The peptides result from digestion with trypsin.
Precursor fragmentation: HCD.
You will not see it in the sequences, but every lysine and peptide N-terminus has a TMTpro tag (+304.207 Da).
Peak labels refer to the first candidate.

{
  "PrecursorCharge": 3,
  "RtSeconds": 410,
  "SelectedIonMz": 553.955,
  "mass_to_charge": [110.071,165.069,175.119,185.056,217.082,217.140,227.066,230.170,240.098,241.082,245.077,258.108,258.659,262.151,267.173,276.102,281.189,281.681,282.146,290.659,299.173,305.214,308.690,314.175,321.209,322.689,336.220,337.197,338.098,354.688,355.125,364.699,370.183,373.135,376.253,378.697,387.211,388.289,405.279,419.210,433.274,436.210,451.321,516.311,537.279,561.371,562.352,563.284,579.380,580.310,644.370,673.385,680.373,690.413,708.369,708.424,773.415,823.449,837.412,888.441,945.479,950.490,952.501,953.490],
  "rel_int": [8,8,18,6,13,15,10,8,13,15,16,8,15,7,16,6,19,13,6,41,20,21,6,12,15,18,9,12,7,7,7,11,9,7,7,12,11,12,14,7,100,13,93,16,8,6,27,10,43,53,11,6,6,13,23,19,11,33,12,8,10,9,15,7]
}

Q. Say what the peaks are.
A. int. ED-CO 217.082, int. ED-H2O 227.066, int. QE-H2O 240.098, int. ED 245.077, int. QE 258.108, int. M[+15.9949]Q 276.102, y2-NH3²⁺ 281.681, tag ion 305.214, int. QED-H2O 355.125, int. QED 373.135, a1 405.279, b1 433.274, y1 451.321, b2-CH4SO 516.311, y2-H2O 561.371, y2-NH3 562.352, b2-NH3 563.284, y2 579.380, b2 580.310, b3-CH4SO 644.370, a3 680.373, y3-H2O 690.413, b3 708.369, y3 708.424, b4-CH4SO 773.415, y4 823.449, b4 837.412, b5-CH4SO 888.441, y5 952.501

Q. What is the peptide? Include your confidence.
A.
1) QM[+15.9949]QEDEQK (0.99)

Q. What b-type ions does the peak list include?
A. b1, b2, b3 and b4.